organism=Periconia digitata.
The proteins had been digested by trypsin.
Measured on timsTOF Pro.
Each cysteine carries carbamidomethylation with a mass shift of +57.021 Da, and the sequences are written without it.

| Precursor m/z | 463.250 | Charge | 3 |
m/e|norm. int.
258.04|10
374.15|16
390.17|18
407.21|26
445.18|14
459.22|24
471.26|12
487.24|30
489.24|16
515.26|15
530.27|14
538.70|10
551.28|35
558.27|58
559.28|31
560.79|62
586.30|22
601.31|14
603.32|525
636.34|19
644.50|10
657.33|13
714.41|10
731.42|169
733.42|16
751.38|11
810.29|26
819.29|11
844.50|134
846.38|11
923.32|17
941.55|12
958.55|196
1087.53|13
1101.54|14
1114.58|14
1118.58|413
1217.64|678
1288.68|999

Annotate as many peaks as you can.
y_3 +TMR = 407.21 | y_5 +PV = 603.32 | y_6 +K = 731.42 | y_7 +L = 844.50 | y_8 +N = 958.55 | y_9 +C = 1118.58 | y_10 +V = 1217.64 | y_11 +A = 1288.68 | b_6 = 657.33 | y_3-NH3 = 390.17 | y_4-NH3 = 489.24 | y_5-NH3 = 586.30 | y_8-NH3^2+ = 471.26 | y_9-NH3 = 1101.54 | y_9-NH3^2+ = 551.28 | y_11-NH3^2+ = 636.34 | internal VCN = 374.15 | internal AVCN = 445.18

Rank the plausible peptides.
1. VAVCNLKPVTMR, 0.99